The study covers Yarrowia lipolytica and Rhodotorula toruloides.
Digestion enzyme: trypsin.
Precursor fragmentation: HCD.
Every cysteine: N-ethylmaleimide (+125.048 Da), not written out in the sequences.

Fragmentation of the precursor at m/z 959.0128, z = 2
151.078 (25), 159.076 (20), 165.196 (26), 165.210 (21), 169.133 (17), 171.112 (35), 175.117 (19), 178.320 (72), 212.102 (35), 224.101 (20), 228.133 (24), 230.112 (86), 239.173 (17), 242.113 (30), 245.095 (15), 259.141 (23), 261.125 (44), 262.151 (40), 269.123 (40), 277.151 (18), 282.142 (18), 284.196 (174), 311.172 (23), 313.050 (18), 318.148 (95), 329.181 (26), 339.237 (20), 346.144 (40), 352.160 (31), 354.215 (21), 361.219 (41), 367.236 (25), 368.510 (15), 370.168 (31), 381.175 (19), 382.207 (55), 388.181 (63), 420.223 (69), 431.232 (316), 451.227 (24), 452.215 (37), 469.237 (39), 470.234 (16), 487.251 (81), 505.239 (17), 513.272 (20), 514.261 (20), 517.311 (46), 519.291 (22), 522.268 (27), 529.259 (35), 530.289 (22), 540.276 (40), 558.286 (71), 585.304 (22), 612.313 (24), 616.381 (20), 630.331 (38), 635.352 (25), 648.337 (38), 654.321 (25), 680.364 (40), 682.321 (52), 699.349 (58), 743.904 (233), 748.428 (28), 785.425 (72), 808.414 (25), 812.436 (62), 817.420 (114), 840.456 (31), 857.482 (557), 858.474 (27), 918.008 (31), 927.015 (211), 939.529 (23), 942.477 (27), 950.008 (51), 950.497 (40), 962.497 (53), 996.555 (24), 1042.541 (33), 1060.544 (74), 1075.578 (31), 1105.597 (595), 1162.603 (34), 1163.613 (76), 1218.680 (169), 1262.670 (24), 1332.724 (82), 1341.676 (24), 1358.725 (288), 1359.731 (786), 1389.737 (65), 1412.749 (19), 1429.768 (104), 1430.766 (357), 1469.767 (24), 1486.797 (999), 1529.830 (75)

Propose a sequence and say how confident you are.
IGIM[Oxidation]PGNIFTPGSVGVVSR, very high, 99%

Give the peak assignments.
1486.797: y15
1105.597: y11
857.482: y9
431.232: b4
743.904: y15²⁺
927.015: p-CH4SO²⁺
284.196: b3
1218.680: y12
817.420: y16²⁺
318.148: GIM[Oxidation] internal
1332.724: y13
1060.544: b10
785.425: y16-CH4SO²⁺
1389.737: y14
812.436: b8
699.349: b7
382.207: PGNI internal
682.321: b7-NH3
950.008: p-H2O²⁺
517.311: y5
261.125: IM[Oxidation] internal
361.219: y3
269.123: PGN internal
950.497: p-NH3²⁺
262.151: y2
171.112: b2
1042.541: b10-H2O
840.456: y9-NH3
242.113: PGS internal
942.477: b9-NH3
367.236: b4-CH4SO
635.352: b7-CH4SO
808.414: y16-H2O²⁺
228.133: NI internal
996.555: b10-CH4SO
1469.767: y15-NH3
585.304: b6
224.101: PGS-H2O internal
616.381: y6
175.117: y1
245.095: M[Oxidation]P internal

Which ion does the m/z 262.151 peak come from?
The peak at m/z 262.151 is y2: the last 2 residues (SR), charge 1+.

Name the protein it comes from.
Succinate--CoA ligase [ADP-forming] subunit alpha, mitochondrial (Rt10032_c07g3128, A0A511KFG5, Rhodotorula toruloides), residues 352 to 370; the same sequence is also encoded elsewhere (other genes: 3).